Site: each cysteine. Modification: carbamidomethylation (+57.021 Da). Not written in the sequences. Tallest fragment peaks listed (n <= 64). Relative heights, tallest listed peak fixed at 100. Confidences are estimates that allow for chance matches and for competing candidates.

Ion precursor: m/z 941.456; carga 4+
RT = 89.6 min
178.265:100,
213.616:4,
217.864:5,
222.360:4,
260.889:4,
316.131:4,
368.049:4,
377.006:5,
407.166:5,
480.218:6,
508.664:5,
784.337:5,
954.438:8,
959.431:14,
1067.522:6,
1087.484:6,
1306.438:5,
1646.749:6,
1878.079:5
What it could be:
#1 AEEPVEEAVIIPGADADAAVGTLVSAAEGAPGEEAEAEK (toss-up, 60%)
Annotated peaks:
- 480.218: y9 2+
- 784.337: b7
- 954.438: b9
- 959.431: y9
- 1067.522: b10
- 1087.484: y11

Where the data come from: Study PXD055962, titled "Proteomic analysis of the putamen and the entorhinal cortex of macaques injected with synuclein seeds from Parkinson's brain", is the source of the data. Proteolytic enzyme: trypsin. Spectra from Orbitrap Fusion Lumos, fragmentation method HCD.